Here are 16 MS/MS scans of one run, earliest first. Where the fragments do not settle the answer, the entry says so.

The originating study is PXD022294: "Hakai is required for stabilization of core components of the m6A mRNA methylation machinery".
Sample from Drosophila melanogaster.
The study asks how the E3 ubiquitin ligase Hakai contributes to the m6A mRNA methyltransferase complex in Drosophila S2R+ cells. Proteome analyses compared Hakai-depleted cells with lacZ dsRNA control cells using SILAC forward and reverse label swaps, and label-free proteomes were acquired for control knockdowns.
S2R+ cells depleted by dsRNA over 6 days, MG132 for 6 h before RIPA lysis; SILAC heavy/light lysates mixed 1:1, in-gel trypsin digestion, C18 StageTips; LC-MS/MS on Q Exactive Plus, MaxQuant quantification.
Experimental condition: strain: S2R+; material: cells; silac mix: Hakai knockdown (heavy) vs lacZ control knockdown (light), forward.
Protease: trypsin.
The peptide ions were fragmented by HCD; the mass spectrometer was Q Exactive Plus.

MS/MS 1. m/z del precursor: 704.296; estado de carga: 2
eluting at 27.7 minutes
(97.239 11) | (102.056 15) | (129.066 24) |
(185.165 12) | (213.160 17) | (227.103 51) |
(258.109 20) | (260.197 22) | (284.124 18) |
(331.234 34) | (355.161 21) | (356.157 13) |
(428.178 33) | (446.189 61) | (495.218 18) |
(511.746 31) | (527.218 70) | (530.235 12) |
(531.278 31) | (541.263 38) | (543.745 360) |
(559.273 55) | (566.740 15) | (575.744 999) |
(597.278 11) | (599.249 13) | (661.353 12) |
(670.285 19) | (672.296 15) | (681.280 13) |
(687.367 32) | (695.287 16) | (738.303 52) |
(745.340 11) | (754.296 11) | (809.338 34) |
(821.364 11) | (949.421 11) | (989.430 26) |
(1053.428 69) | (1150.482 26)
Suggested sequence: AGEPPM(+15.99)AGGGM(+15.99)GMGR
How sure: about even, 50%
Other candidates: AGEPPM(+15.99)AGGGMGM(+15.99)GR (about even, 40%)
Ions assigned for the first candidate:
y7: 681.280
y8: 738.303
y9: 809.338
y11: 1053.428
y11^2: 527.218
y12: 1150.482
y12^2: 575.744
b2: 129.066
b3: 258.109
b4: 355.161
b6: 599.249
b7: 670.285
y9-64: 745.340
y11-64: 989.430
y11-64^2: 495.218
y12-64^2: 543.745
prec-64^2: 672.296
prec-18^2: 695.287
int. EP: 227.103
int. GEP: 284.124
imm. E: 102.056

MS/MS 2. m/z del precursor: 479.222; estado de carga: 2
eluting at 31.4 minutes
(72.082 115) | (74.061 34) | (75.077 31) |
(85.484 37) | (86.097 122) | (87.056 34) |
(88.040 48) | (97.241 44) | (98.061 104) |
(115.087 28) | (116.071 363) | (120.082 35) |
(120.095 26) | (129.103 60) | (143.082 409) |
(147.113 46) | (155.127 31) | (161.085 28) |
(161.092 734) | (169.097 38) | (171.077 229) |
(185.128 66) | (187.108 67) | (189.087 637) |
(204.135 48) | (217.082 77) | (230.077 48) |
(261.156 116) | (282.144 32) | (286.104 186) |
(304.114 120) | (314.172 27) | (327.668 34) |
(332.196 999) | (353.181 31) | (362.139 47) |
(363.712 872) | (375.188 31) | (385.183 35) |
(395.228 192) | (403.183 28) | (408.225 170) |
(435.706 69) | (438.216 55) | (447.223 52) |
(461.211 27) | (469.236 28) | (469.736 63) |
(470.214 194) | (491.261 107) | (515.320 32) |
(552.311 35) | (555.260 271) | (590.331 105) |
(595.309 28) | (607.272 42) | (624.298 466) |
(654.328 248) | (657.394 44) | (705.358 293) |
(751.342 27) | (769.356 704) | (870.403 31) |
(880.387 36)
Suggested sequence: STDVM(+15.99)FGGK
How sure: almost certain, 99%
PTMs: oxidation on M5
Monoisotopic mass: 956.4273 Da
Ions assigned:
y1: 147.113
y2: 204.135
y3: 261.156
y4: 408.225
y5: 555.260
y6: 654.328
y6^2: 327.668
y7: 769.356
y7^2: 385.183
y8: 870.403
y8^2: 435.706
b2: 189.087
b3: 304.114
b4: 403.183
y1-18: 129.103
y2-17: 187.108
y5-64: 491.261
y6-64: 590.331
y7-64: 705.358
y7-18: 751.342
y7-64^2: 353.181
b2-18: 171.077
b3-18: 286.104
a2: 161.092
a4: 375.188
prec-64^2: 447.223
prec-18^2: 470.214
int. TD: 217.082
int. DVM(+15.99): 362.139
imm. V: 72.082
imm. T: 74.061
imm. D: 88.040
imm. F: 120.082

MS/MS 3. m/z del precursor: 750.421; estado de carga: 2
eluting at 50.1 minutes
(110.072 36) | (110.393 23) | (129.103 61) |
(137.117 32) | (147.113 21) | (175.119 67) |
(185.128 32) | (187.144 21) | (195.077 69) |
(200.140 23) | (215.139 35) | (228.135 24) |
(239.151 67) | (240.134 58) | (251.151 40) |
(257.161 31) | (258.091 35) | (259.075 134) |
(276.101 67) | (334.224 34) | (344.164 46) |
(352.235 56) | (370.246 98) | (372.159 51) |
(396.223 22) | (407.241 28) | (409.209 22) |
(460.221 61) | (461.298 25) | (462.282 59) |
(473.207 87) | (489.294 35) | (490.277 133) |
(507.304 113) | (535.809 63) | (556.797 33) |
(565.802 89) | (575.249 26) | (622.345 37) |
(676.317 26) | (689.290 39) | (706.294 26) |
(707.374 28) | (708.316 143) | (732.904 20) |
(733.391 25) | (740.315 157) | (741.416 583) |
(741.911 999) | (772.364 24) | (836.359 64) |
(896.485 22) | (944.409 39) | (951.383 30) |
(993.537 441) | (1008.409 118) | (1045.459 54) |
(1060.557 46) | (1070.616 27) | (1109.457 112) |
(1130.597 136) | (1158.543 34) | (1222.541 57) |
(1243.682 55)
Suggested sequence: QKIHPTSIISGYR
How sure: highly likely, 90%
PTMs: none
Monoisotopic mass: 1498.8256 Da
Ions assigned:
y1: 175.119
y8: 896.485
y9: 993.537
y10: 1130.597
y10^2: 565.802
y11: 1243.682
y11^2: 622.345
b2: 257.161
b3: 370.246
b4: 507.304
y10-18^2: 556.797
b2-18: 239.151
b2-17: 240.134
b3-18: 352.235
b4-18: 489.294
b4-17: 490.277
prec-18^2: 741.416
prec-17^2: 741.911
int. IH: 251.151
imm. H: 110.072

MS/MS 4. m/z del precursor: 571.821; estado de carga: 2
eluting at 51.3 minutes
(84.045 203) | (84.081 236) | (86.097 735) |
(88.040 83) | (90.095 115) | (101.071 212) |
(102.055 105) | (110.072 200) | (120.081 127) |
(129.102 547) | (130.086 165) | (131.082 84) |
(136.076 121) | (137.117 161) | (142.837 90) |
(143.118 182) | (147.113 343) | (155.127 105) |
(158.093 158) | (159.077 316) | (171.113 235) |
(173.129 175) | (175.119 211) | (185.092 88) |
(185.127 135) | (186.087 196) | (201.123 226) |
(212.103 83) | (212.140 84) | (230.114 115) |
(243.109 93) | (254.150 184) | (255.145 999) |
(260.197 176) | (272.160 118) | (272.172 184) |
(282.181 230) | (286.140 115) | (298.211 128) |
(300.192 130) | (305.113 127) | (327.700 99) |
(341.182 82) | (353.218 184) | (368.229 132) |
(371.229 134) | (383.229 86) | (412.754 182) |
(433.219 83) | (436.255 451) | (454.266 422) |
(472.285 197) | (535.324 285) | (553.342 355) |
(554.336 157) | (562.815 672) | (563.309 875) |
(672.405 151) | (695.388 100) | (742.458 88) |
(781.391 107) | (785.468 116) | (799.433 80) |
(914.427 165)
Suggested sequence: QTQHLFQLK
How sure: almost certain, 98%
PTMs: none
Monoisotopic mass: 1141.6244 Da
Ions assigned:
y1: 147.113
y2: 260.197
y4: 535.324
y6: 785.468
b2: 230.114
y1-18: 129.102
y1-17: 130.086
y3-17: 371.229
b2-18: 212.103
b7-18^2: 433.219
a1: 101.071
prec-18^2: 562.815
prec-17^2: 563.309
imm. Q-17: 84.045
imm. K-17: 84.081
imm. L/I: 86.097
imm. H: 110.072
imm. F: 120.081

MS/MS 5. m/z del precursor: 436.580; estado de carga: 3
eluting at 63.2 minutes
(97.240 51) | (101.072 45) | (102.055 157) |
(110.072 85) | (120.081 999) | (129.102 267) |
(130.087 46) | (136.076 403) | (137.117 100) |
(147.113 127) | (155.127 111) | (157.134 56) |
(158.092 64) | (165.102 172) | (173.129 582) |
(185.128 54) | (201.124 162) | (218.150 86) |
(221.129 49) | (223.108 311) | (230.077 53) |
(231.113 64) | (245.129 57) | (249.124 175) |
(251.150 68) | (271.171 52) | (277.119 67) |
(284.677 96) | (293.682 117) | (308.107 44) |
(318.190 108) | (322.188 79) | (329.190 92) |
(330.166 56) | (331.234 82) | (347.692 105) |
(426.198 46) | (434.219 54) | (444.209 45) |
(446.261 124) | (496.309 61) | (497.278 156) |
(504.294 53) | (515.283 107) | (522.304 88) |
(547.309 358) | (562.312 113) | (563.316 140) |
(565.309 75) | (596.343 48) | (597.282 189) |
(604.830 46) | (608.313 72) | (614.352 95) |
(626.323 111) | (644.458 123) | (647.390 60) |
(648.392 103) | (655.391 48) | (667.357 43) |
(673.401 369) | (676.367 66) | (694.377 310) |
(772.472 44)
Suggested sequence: VKEGTVFTDLAK
How sure: almost certain, 99%
PTMs: none
Monoisotopic mass: 1306.7133 Da
Ions assigned:
y1: 147.113
y2: 218.150
y3: 331.234
y4: 446.261
y5: 547.309
y6: 694.377
y6^2: 347.692
y11^2: 604.830
b5: 515.283
b6: 614.352
y1-18: 129.102
y1-17: 130.087
y2-17: 201.124
y6-18: 676.367
b6-18: 596.343
int. TDL: 330.166
imm. E: 102.055
imm. F: 120.081

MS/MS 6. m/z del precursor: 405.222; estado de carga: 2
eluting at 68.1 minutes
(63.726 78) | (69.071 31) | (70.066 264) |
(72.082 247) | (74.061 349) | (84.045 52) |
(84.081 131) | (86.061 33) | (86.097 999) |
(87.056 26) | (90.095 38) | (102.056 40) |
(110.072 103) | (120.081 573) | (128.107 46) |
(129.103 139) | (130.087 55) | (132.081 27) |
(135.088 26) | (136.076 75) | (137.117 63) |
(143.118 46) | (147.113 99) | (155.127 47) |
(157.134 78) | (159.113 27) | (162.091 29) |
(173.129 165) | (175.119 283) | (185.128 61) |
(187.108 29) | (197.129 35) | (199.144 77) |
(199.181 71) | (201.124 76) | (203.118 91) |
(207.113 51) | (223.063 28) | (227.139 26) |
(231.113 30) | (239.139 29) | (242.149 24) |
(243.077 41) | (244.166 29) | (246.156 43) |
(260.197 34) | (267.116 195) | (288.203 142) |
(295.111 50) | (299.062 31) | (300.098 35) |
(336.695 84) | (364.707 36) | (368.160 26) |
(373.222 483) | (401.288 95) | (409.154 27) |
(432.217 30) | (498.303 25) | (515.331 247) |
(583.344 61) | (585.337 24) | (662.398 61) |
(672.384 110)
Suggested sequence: M(+15.99)FGGLLR
How sure: almost certain, 98%
PTMs: oxidation on M1
Monoisotopic mass: 808.4265 Da
Ions assigned:
y1: 175.119
y2: 288.203
y3: 401.288
y5: 515.331
y6: 662.398
b2: 295.111
b4: 409.154
y5-17: 498.303
b2-64: 231.113
a2: 267.116
prec-64^2: 373.222
imm. L/I: 86.097
imm. F: 120.081

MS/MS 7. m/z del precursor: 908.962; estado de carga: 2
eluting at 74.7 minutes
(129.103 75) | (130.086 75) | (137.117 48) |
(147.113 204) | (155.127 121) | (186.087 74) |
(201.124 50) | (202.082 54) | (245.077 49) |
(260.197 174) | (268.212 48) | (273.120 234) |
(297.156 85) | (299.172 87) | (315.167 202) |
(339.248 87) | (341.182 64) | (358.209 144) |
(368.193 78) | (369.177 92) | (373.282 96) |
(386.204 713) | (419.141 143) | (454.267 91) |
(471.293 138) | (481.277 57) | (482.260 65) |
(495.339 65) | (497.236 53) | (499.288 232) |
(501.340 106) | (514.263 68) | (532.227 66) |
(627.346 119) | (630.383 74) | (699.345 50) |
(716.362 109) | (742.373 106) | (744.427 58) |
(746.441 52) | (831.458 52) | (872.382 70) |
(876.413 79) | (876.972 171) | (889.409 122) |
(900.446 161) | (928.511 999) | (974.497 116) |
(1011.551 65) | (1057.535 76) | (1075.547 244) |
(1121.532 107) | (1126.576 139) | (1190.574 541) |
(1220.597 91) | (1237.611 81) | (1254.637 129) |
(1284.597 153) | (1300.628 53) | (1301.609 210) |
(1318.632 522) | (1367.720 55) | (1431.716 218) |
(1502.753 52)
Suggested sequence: ISNALQDM(+15.99)PSNEQLIK
How sure: almost certain, 99%
PTMs: oxidation on M8
Monoisotopic mass: 1815.9037 Da
Ions assigned:
y1: 147.113
y2: 260.197
y3: 373.282
y4: 501.340
y5: 630.383
y6: 744.427
y7: 831.458
y8: 928.511
y9: 1075.547
y10: 1190.574
y11: 1318.632
y12: 1431.716
y12^2: 716.362
y13: 1502.753
b2: 201.124
b3: 315.167
b4: 386.204
b5: 499.288
b6: 627.346
b7: 742.373
b8: 889.409
y1-18: 129.103
y1-17: 130.086
y9-64: 1011.551
y9-18: 1057.535
y10-64: 1126.576
y11-64: 1254.637
y11-18: 1300.628
y11-17: 1301.609
y12-64: 1367.720
b3-18: 297.156
b4-18: 368.193
b4-17: 369.177
b5-18: 481.277
b5-17: 482.260
b8-17: 872.382
a4: 358.209
a5: 471.293
prec-17^2: 900.446
int. NA: 186.087
int. SN: 202.082
int. SNA: 273.120
int. NAL: 299.172

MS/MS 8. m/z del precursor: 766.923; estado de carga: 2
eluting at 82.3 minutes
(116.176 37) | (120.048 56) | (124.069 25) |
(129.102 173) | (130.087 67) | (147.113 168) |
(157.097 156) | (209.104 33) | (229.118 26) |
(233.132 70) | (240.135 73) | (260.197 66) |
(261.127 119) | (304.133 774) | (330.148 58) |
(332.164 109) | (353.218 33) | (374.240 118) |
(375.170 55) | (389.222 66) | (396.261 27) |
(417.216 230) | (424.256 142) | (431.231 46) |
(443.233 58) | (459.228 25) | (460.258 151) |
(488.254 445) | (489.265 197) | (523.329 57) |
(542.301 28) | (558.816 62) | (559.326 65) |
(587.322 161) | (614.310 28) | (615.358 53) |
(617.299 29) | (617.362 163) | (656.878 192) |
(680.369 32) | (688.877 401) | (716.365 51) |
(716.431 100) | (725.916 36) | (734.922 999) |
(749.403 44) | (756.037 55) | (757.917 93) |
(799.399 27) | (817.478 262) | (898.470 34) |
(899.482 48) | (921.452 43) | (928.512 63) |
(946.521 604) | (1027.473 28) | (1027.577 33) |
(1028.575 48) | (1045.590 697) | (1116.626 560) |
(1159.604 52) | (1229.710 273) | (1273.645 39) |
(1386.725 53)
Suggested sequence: GVM(+15.99)LAVETVKDNLK
How sure: almost certain, 99%
PTMs: oxidation on M3
Monoisotopic mass: 1531.8280 Da
Ions assigned:
y1: 147.113
y2: 260.197
y3: 374.240
y4: 489.265
y5: 617.362
y6: 716.431
y7: 817.478
y8: 946.521
y9: 1045.590
y10: 1116.626
y10^2: 558.816
y11: 1229.710
y11^2: 615.358
y12^2: 688.877
b2: 157.097
b3: 304.133
b4: 417.216
b5: 488.254
b6: 587.322
b7: 716.365
b11: 1159.604
b12: 1273.645
b13: 1386.725
y1-17: 130.087
y8-18: 928.512
y9-18: 1027.577
y12-64^2: 656.878
y12-17^2: 680.369
b3-64: 240.135
b4-64: 353.218
b5-64: 424.256
b8-18: 799.399
b9-18: 898.470
a2: 129.102
a4: 389.222
a5: 460.258
a6: 559.326
prec-64^2: 734.922
prec-18^2: 757.917
int. VE: 229.118
int. M(+15.99)L-28: 233.132
int. M(+15.99)L: 261.127
int. M(+15.99)LA: 332.164
int. VM(+15.99)LA: 431.231

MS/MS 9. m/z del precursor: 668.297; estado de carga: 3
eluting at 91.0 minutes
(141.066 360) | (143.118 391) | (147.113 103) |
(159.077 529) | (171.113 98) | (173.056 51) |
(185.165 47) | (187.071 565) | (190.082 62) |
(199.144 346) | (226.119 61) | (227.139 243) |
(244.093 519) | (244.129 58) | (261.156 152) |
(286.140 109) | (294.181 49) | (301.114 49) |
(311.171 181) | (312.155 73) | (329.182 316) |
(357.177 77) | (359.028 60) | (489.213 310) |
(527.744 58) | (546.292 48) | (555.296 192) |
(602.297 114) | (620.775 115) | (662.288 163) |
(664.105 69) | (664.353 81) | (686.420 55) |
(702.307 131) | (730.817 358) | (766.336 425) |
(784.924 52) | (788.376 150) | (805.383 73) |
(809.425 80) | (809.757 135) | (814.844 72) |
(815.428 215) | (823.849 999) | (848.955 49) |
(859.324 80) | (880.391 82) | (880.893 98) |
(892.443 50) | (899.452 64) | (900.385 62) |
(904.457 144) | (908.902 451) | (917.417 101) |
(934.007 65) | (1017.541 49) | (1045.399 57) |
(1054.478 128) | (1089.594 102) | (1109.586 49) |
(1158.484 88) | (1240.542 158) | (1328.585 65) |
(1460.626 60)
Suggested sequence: GEGIDAGYGEHEWIC(+125.05)NK
How sure: highly likely, 90%
PTMs: N-ethylmaleimide on C15
Monoisotopic mass: 2001.8527 Da
Ions assigned:
y1: 147.113
y2: 261.156
y3: 489.213
y4: 602.297
y5: 788.376
y6: 917.417
y7: 1054.478
y7^2: 527.744
y9: 1240.542
y9^2: 620.775
y10^2: 702.307
y11: 1460.626
y11^2: 730.817
y12^2: 766.336
y13^2: 823.849
y14^2: 880.391
y15^2: 908.902
b2: 187.071
b3: 244.093
b4: 357.177
y2-17: 244.129
y6-17: 900.385
y13-18^2: 814.844
a2: 159.077
a4: 329.182
prec-18^3: 662.288
int. GI-28: 143.118
int. GI: 171.113
int. GID: 286.140
y14^2 13C: 880.893

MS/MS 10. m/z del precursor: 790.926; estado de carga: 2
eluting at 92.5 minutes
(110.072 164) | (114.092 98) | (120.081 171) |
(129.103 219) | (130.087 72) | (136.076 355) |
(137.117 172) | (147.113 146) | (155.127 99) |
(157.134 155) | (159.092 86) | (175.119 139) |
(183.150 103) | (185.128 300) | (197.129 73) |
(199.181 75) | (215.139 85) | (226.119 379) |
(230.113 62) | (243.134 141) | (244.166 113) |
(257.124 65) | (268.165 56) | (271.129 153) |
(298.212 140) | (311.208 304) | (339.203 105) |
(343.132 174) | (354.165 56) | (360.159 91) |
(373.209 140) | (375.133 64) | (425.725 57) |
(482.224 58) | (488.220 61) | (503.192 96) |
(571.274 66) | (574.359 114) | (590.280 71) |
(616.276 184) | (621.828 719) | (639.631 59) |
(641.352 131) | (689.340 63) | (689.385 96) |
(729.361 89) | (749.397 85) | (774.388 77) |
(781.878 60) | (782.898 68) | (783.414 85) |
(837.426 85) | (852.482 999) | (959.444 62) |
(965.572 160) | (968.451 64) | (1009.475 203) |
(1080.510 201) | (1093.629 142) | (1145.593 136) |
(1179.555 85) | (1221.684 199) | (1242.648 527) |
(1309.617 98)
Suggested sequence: AGPLPPLNQEAAFQK
How sure: highly likely, 90%
PTMs: none
Monoisotopic mass: 1579.8358 Da
Ions assigned:
y1: 147.113
y10: 1145.593
y11: 1242.648
y11^2: 621.828
b3: 226.119
b4: 339.203
y1-18: 129.103
y1-17: 130.087
a4: 311.208
int. GPL: 268.165
imm. F: 120.081

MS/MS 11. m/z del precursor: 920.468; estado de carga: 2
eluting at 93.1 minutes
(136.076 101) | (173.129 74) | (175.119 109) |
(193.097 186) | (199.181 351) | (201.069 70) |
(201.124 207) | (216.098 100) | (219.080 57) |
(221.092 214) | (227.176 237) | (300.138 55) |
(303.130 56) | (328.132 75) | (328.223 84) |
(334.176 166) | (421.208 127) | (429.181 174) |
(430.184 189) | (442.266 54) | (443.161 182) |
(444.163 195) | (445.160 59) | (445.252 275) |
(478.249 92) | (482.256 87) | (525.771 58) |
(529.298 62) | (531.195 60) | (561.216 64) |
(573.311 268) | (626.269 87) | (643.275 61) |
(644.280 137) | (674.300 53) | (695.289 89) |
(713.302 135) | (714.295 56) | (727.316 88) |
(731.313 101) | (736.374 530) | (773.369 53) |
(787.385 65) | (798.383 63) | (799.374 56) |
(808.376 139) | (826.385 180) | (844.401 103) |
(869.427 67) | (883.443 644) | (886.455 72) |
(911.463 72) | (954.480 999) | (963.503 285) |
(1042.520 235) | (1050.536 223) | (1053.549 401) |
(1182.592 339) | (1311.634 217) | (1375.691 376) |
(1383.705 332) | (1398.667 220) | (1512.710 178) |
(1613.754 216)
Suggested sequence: LITNSEEVAFYQGNVR
How sure: almost certain, 99%
PTMs: none
Monoisotopic mass: 1838.9163 Da
Ions assigned:
y1: 175.119
y4: 445.252
y5: 573.311
y6: 736.374
y7: 883.443
y8: 954.480
y9: 1053.549
y10: 1182.592
y11: 1311.634
y12: 1398.667
y13: 1512.710
y14: 1613.754
b2: 227.176
b3: 328.223
b4: 442.266
b5: 529.298
b7: 787.385
b8: 886.455
y14-18^2: 798.383
b8-17: 869.427
a2: 199.181
prec-18^2: 911.463
int. TN: 216.098
int. TNS: 303.130
imm. Y: 136.076

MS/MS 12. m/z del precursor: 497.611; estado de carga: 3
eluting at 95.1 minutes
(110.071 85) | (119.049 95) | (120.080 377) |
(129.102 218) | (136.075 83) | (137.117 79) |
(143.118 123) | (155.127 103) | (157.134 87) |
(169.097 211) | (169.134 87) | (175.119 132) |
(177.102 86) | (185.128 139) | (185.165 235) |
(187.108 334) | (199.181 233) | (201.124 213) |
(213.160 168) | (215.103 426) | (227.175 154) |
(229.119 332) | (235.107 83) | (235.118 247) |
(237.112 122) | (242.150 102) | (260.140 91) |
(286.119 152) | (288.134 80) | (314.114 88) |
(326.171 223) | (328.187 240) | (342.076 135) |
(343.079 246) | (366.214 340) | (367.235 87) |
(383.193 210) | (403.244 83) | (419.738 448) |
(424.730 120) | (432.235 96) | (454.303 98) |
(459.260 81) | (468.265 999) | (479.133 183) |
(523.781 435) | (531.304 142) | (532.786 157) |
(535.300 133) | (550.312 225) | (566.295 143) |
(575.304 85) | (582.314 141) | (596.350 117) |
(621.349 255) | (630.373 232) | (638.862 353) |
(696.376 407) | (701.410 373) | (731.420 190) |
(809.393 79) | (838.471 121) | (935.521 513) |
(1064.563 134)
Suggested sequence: VDLVEPHAVVAWR
How sure: almost certain, 99%
PTMs: none
Monoisotopic mass: 1489.8041 Da
Ions assigned:
y1: 175.119
y3: 432.235
y4: 531.304
y5: 630.373
y6: 701.410
y7: 838.471
y7^2: 419.738
y8: 935.521
y8^2: 468.265
y9: 1064.563
y9^2: 532.786
y10^2: 582.314
y11^2: 638.862
y12^2: 696.376
b2: 215.103
b3: 328.187
y9-18^2: 523.781
a2: 187.108
int. LV-28: 185.165
int. DL-28: 201.124
int. LV: 213.160
int. DL: 229.119
int. PH: 235.118
int. VEP: 326.171
imm. H: 110.071

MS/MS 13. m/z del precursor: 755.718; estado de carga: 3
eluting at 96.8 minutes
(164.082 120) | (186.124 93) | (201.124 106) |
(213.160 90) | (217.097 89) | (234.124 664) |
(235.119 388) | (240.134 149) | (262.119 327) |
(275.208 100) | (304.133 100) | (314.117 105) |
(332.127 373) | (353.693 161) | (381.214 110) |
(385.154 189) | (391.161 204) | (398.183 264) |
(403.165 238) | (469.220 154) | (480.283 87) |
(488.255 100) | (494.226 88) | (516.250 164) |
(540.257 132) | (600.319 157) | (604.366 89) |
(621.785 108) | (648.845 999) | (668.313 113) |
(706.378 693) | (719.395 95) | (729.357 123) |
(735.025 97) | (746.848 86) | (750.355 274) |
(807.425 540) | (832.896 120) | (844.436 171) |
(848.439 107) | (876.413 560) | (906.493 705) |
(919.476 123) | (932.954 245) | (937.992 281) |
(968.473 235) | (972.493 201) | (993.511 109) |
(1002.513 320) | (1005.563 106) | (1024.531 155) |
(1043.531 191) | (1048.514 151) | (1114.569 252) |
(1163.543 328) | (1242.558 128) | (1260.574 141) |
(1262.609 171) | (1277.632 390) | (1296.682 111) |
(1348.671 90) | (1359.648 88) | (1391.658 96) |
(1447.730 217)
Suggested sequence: NFEGLEKPDETVVTPEVYAK
How sure: highly likely, 90%
PTMs: none
Monoisotopic mass: 2264.1212 Da
Ions assigned:
y3: 381.214
y4: 480.283
y6: 706.378
y6^2: 353.693
y7: 807.425
y8: 906.493
y9: 1005.563
y13: 1447.730
y17^2: 937.992
y18^2: 1002.513
b2: 262.119
b3: 391.161
b11: 1260.574
b12: 1359.648
y2-17: 201.124
y18-18^2: 993.511
b11-18: 1242.558
b11-18^2: 621.785
a2: 234.124

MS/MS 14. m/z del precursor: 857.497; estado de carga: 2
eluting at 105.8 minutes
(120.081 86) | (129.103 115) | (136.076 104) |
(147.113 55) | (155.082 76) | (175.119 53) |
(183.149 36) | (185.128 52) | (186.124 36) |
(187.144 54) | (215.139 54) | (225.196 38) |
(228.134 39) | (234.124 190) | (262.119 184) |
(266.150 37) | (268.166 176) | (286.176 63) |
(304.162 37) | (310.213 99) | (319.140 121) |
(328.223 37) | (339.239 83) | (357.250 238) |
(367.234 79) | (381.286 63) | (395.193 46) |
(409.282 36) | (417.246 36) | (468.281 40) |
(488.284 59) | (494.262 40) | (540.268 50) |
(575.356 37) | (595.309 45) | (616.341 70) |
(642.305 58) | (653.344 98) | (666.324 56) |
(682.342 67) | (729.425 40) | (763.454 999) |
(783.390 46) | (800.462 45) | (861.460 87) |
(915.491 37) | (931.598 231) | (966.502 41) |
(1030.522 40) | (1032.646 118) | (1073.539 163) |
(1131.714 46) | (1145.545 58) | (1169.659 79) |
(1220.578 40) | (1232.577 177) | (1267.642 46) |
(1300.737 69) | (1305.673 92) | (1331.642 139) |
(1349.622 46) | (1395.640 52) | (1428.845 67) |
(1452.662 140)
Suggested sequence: TSPPAEVTPPAPVIPLK
How sure: highly likely, 90%
PTMs: none
Monoisotopic mass: 1712.9713 Da
Ions assigned:
y1: 147.113
y3: 357.250
y9: 931.598
y10: 1032.646
y11: 1131.714
y14: 1428.845
y15^2: 763.454
b7: 682.342
b8: 783.390
y1-18: 129.103
y3-18: 339.239
b11-18: 1030.522
int. PPA: 266.150
int. APV: 268.166
int. PVI: 310.213
int. PPAE: 395.193
int. PPAEV: 494.262
int. PPAPVI: 575.356
int. PPAEVT: 595.309
Probably mixed in: NFGYSDDDAIQALER [z=2] - y1 175.119, b2 262.119, y2 304.162, b3 319.140, y3 417.246, y4 488.284, y5 616.341, y6 729.425, y7 800.462, y8 915.491, y10 1145.545, y11 1232.577, y12 1395.640, y13 1452.662

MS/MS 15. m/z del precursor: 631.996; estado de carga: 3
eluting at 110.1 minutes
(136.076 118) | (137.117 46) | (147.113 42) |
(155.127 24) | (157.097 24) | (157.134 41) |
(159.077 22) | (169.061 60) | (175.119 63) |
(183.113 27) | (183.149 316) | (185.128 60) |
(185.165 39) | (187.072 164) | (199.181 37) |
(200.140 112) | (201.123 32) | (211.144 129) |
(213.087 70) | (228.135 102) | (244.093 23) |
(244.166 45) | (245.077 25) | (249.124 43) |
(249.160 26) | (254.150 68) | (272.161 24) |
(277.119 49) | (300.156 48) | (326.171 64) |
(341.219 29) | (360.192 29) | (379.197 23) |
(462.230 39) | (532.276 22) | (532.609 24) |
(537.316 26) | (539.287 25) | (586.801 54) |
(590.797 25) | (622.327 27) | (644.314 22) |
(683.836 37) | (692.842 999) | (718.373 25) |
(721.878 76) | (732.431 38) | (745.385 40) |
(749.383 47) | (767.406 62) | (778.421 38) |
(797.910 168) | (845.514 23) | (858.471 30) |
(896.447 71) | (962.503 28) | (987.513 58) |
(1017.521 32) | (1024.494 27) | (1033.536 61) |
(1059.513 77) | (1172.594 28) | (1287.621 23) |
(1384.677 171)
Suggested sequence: EGIPIPDLYETEAYKR
How sure: almost certain, 99%
PTMs: none
Monoisotopic mass: 1892.9520 Da
Ions assigned:
y1: 175.119
y4: 537.316
y6: 767.406
y7: 896.447
y8: 1059.513
y9: 1172.594
y9^2: 586.801
y10: 1287.621
y10^2: 644.314
y11: 1384.677
y11^2: 692.842
y12^2: 749.383
y13^2: 797.910
y13^3: 532.276
b2: 187.072
b3: 300.156
y11-18^2: 683.836
b2-18: 169.061
b4-18: 379.197
a2: 159.077
a3: 272.161
int. IP-28: 183.149
int. IP: 211.144
int. PD: 213.087
int. IPD: 326.171
imm. Y: 136.076
y13^3 13C: 532.609

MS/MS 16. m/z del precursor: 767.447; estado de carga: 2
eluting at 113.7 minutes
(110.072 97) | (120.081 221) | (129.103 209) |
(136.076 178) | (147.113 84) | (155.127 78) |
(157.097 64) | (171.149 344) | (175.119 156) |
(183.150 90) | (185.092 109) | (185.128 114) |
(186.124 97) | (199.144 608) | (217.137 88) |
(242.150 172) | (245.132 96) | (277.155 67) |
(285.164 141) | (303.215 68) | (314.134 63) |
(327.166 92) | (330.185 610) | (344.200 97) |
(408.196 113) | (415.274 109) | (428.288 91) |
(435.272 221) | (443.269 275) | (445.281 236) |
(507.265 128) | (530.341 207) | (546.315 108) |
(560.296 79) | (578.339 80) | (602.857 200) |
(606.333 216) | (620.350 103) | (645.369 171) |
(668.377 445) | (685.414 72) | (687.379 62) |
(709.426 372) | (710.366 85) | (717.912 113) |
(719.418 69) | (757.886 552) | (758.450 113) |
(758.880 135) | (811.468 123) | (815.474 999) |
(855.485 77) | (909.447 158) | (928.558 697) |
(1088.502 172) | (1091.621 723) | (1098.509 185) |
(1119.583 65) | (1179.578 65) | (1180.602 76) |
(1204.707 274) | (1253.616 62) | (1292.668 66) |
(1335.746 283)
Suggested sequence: VVMLYLGLDNIRK
How sure: almost certain, 99%
PTMs: none
Monoisotopic mass: 1532.8749 Da
Ions assigned:
y1: 147.113
y2: 303.215
y4: 530.341
y5: 645.369
y6: 758.450
y7: 815.474
y8: 928.558
y9: 1091.621
y9^2: 546.315
y10: 1204.707
y10^2: 602.857
y11: 1335.746
y11^2: 668.377
y12^2: 717.912
b2: 199.144
b3: 330.185
b4: 443.269
b5: 606.333
b6: 719.418
y1-18: 129.103
a2: 171.149
a4: 415.274
a5: 578.339
int. ML-28: 217.137
int. ML: 245.132
int. LY: 277.155
int. VML: 344.200
int. MLY: 408.196
int. VMLY: 507.265
imm. Y: 136.076